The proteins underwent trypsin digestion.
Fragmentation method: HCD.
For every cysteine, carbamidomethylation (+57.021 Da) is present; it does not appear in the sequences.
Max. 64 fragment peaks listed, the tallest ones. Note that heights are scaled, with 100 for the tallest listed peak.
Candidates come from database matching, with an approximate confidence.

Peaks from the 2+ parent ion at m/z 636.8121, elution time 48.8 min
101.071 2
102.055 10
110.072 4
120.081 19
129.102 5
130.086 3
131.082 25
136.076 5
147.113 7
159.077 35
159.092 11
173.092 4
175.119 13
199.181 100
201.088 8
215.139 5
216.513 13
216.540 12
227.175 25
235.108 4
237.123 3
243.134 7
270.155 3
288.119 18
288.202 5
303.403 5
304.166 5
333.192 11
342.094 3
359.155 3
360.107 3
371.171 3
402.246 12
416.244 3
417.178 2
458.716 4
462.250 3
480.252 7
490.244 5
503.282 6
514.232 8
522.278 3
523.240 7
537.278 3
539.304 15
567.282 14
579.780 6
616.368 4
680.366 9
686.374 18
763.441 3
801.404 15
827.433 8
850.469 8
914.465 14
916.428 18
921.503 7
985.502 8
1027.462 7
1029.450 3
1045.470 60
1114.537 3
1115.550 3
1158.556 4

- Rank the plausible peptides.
  SAEASFLSSM(+15.99)VK
Probability: 0.99
Next best: n/a

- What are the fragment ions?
  147.113: y1; 480.252: y4; 567.282: y5; 680.366: y6; 827.433: y7; 914.465: y8; 985.502: y9; 1114.537: y10; 159.077: b2; 288.119: b3; 359.155: b4; 129.102: y1-H2O; 130.086: y1-NH3; 503.282: y5-CH4SO; 616.368: y6-CH4SO; 850.469: y8-CH4SO; 921.503: y9-CH4SO; 131.082: a2; 102.055: Imm-E; 120.081: Imm-F; 1115.550: y10 M+1

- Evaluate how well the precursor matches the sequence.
  The error is +2.3 ppm, given a calculated m/z of 636.8107.

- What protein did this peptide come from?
  Regenerating islet-derived protein 3-beta (Reg3b, P35230, Mus musculus), residues 82 to 93.